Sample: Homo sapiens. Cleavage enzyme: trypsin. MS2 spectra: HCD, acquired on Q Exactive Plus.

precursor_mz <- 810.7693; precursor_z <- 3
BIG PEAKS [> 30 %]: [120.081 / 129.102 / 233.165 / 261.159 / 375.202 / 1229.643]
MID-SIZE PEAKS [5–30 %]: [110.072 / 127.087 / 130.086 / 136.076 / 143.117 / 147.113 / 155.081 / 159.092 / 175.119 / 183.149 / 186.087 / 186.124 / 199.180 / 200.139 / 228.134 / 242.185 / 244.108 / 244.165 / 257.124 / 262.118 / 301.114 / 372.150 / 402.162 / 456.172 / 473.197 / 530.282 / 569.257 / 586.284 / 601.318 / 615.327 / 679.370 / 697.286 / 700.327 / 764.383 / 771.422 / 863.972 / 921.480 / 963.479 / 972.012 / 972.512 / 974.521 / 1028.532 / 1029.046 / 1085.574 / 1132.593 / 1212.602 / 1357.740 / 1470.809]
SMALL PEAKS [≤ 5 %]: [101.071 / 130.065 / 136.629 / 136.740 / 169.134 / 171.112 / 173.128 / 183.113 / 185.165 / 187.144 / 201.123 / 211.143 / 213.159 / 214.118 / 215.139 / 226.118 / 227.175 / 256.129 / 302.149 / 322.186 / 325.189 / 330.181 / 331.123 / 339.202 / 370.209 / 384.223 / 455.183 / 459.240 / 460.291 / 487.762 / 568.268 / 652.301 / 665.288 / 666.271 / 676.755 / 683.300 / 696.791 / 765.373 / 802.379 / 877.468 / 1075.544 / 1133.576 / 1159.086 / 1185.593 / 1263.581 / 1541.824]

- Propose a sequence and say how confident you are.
  IFNITDNAAIKPGTPLYAAHFR
How sure: very strong

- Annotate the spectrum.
  y11 1229.643
imm. F 120.081
a2 233.165
b3 375.202
b2 261.159
y8 974.521
int(NI-CO) 200.139
y12 1357.740
y18++ 13C 972.512
int(FN) 262.118
imm. Y 136.076
y12++ 679.370
y1 175.119
y18++ 972.012
y6 764.383
imm. H 110.072
int(NAA) 257.124
y20++ 1085.574
int(NI) 228.134
int(PG) 155.081
int(DNAA) 372.150
int(TDNA) 402.162
y11++ 615.327
y5 601.318
y13 1470.809
y10 1132.593
y16++ 863.972
int(PG-CO) 127.087
y4 530.282
y17++ 921.480
int(DNA) 301.114
y18-NH3++ 963.479
y14++ 771.422
int(PL-CO) 183.149
int(NA) 186.087
int(IK) 242.185
y11-NH3 1212.602
int(PGT) 256.129
y8++ 487.762
y3 459.240
y2 322.186
int(IT) 215.139
int(IT-CO) 187.144
int(TDN) 331.123
int(PL) 211.143
y7 877.468
int(KPGT) 384.223
int(NAAI) 370.209

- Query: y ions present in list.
  y1, y2, y3, y4, y5, y6, y7, y8, y10, y11, y12, y13, y14, y16, y17, y18 and y20.

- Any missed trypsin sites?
  No missed cleavages.

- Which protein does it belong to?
  Large ribosomal subunit protein uL3m (MRPL3, P09001), residues 178 to 199.